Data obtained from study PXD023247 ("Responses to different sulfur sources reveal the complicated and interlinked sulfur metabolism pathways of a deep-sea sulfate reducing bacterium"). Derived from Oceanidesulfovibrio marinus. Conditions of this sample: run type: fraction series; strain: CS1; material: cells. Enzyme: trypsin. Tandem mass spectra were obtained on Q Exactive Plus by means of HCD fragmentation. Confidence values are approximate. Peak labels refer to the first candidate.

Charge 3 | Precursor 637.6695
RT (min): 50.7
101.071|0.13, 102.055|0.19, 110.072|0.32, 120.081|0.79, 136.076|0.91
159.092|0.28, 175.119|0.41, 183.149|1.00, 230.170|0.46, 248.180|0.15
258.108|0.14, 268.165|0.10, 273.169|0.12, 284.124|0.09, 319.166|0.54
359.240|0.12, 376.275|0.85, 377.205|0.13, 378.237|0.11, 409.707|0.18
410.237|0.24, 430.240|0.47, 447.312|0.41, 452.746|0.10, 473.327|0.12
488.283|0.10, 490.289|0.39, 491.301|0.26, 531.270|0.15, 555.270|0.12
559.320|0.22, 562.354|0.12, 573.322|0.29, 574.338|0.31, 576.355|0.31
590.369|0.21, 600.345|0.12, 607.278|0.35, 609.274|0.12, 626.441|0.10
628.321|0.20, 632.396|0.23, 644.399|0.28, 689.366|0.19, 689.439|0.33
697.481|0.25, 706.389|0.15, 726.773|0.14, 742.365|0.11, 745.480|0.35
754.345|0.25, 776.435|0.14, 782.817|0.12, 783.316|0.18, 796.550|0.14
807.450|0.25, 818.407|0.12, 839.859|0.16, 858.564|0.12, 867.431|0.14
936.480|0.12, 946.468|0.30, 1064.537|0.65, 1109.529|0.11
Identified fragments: 175.119: y(1), 430.240: y(4), 600.345: y(6), 644.399: b(4), 102.055: imm E, 136.076: imm Y, 230.170: whole tag
Best candidate: (+229.16)-LMVAYLDEM(+15.99)GLPGTR - 0.80; (+229.16)-LM(+15.99)VAYLDEMGLPGTR - 0.05
Same sequence; the site is what is uncertain.
From protein: Hydantoinase/oxoprolinase family protein (DQK91_07340, A0A6P1ZMB1) | Organism: Oceanidesulfovibrio marinus